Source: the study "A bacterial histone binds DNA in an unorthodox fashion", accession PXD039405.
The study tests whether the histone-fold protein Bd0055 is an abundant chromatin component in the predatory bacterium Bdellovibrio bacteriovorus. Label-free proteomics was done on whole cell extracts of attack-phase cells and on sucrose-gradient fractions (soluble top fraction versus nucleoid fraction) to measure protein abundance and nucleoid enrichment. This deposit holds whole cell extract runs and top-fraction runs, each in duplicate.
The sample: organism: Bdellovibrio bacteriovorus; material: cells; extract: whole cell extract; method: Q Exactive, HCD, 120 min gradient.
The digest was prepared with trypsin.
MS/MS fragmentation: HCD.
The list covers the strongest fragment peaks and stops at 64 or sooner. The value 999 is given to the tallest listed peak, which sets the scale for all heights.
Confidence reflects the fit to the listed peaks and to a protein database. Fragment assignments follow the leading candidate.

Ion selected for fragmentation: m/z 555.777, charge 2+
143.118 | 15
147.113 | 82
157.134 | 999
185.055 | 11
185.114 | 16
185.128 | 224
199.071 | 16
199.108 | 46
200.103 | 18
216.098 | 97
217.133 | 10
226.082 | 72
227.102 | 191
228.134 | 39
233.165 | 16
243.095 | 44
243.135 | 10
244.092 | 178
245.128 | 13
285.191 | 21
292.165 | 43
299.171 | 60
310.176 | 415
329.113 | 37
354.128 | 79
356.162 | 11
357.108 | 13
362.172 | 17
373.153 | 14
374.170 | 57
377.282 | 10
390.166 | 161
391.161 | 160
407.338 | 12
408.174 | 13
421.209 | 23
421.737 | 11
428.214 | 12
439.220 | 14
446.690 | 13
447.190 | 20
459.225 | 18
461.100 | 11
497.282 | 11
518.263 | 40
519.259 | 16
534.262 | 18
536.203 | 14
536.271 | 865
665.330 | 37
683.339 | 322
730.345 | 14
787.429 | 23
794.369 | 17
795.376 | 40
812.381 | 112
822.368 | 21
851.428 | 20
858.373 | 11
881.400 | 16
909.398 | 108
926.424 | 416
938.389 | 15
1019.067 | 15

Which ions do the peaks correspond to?
147.113 is y1 +K; 310.176 is y2 +Y; 439.220 is y3 +E; 536.271 is y4 +P; 683.339 is y5 +F; 812.381 is y6 +E; 926.424 is y7 +N; 185.128 is b2 +AI; 299.171 is b3 +N; 428.214 is b4 +E; 292.165 is y2-H2O; 421.209 is y3-H2O; 518.263 is y4-H2O; 665.330 is y5-H2O; 794.369 is y6-H2O; 909.398 is y7-NH3; 157.134 is a2; 199.108 is PE-CO internal; 216.098 is NE-CO internal; 217.133 is FP-CO internal; 226.082 is NE-H2O internal; 227.102 is PE internal; 228.134 is IN internal; 244.092 is NE internal; 245.128 is FP internal; 356.162 is EFP-H2O internal; 373.153 is NEF-H2O internal; 374.170 is EFP internal; 390.166 is PEY internal; 391.161 is NEF internal

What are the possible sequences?
AINEFPEYK - 99%

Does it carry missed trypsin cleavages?
Zero.